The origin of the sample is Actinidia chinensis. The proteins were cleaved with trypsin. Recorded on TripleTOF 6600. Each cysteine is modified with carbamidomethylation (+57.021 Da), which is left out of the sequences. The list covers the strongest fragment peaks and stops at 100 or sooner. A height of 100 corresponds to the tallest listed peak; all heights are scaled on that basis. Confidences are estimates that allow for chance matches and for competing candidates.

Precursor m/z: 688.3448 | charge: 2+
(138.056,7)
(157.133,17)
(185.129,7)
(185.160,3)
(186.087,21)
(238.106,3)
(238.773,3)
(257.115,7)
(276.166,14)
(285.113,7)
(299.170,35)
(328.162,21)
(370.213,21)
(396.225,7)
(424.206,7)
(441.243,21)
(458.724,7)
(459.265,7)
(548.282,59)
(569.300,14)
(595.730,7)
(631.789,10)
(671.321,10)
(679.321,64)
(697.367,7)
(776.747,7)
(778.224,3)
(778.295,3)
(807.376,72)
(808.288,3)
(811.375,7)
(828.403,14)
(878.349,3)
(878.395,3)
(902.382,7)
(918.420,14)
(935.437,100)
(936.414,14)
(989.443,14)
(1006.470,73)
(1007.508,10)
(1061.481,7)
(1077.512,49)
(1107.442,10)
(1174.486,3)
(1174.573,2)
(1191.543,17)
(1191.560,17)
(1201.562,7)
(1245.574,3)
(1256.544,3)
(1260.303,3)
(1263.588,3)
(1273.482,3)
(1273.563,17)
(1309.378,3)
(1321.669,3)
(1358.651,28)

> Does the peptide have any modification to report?
No reportable modification.

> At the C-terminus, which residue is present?
R, that is, arginine.

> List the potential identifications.
- IANAAQQMSNATR (90%)

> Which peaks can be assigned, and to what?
{"y8": 935.44, "y9": 1006.47, "y7": 807.38, "y6": 679.32, "y5": 548.28, "y10": 1077.51, "b3": 299.17, "internal-AN": 186.09, "internal-AQQ": 328.16, "b4": 370.21, "b5": 441.24, "a2": 157.13, "y11": 1191.56, "y2": 276.17, "b6": 569.30, "b8": 828.40, "y8-NH3": 918.42, "y9-NH3": 989.44, "y12 2+": 631.79, "b2": 185.13, "b7": 697.37, "b8-NH3": 811.38, "b12": 1201.56, "y12-NH3": 1245.57}

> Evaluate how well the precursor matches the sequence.
The calculated m/z is 688.3410, so the error is +5.6 ppm.

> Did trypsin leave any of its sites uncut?
Count: 0.

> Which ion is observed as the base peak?
m/z 935.437 = y8; the last 8 residues (QQMSNATR), charge 1+.